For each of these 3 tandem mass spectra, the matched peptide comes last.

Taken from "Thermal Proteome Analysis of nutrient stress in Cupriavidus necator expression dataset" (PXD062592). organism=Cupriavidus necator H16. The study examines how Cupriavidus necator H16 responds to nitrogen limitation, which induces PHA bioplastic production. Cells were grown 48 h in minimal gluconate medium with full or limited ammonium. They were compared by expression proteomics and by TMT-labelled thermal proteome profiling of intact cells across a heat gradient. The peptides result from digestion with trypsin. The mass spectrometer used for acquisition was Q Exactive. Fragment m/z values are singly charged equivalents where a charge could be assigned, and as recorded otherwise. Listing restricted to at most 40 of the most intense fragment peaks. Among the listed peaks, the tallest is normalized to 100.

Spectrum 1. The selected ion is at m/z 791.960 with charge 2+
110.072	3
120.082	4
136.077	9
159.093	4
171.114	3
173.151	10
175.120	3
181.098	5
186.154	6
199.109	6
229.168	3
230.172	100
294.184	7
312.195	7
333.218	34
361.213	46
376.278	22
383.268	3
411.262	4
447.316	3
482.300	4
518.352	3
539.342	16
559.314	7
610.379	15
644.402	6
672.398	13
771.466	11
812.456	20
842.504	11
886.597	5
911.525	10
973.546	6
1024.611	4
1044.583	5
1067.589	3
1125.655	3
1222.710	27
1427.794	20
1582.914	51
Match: [+229.1629]-MPTLVAMAYK[+229.1629]
Estimated confidence: 0.99
Competing matches: n/a
Annotation:
Imm-Y 136.077
internal VA 171.114
internal PT-H2O 181.098
internal PT 199.109
cleaved tag 230.172
internal PTL-H2O 294.184
internal PTL 312.195
a1 333.218
b1 361.213
y1 376.278
internal PTLV 411.262
internal PTLVA 482.300
y2 539.342
b3 559.314
y3 610.379
a4 644.402
b4 672.398
b5 771.466
y5 812.456
b6 842.504
y6 911.525
b7 973.546
y7 1024.611
b8 1044.583
y8 1125.655
y9 1222.710
precursor 1582.914

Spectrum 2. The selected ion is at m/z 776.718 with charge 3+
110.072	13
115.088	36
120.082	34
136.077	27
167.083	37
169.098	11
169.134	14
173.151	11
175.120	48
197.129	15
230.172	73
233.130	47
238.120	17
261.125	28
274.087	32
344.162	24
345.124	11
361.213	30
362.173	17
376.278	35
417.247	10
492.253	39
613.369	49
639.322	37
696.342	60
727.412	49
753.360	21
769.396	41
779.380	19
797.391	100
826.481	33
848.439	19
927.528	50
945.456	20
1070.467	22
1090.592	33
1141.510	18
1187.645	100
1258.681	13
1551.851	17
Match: [+229.1629]-MMFGTP[+15.9949]C[+57.0215]APYTVNPVLER
Estimated confidence: 0.99
Competing matches: n/a
Annotation:
Imm-F 120.082
Imm-Y 136.077
internal AP 169.098
internal PV-CO 169.134
y1 175.120
internal PV 197.129
cleaved tag 230.172
internal PY-CO 233.130
internal PY 261.125
internal P[+15.9949]C[+57.0215] 274.087
internal PYT-H2O 344.162
internal P[+15.9949]C[+57.0215]A 345.124
b1 361.213
internal PYT 362.173
y3 417.247
b2 492.253
y5 613.369
b3 639.322
b4 696.342
y6 727.412
a5 769.396
b5-H2O 779.380
b5 797.391
y7 826.481
y8 927.528
b7 1070.467
y9 1090.592
b8 1141.510
y10 1187.645
y11 1258.681

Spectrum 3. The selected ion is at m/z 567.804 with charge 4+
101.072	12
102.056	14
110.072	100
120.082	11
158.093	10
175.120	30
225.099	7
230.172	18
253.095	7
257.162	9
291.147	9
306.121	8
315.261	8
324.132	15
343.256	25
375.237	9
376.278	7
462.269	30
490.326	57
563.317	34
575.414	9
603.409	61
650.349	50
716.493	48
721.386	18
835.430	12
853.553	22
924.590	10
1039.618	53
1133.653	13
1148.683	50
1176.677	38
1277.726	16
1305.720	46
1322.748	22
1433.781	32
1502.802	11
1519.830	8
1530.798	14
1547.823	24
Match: [+229.1629]-IFILHADHEQNASTSTVR
Estimated confidence: 0.99
Competing matches: n/a
Annotation:
Imm-Q 101.072
Imm-E 102.056
Imm-H 110.072
Imm-F 120.082
y1-NH3 158.093
y1 175.120
internal DH-CO 225.099
cleaved tag 230.172
internal DH 253.095
y2-NH3 257.162
a1 315.261
internal HAD 324.132
b1 343.256
y3 375.237
y4 462.269
b2 490.326
y5 563.317
a3 575.414
b3 603.409
y6 650.349
b4 716.493
y7 721.386
y8 835.430
b5 853.553
b6 924.590
b7 1039.618
a8 1148.683
b8 1176.677
a9 1277.726
b9 1305.720
b10 1433.781
a11 1519.830
b11-NH3 1530.798
b11 1547.823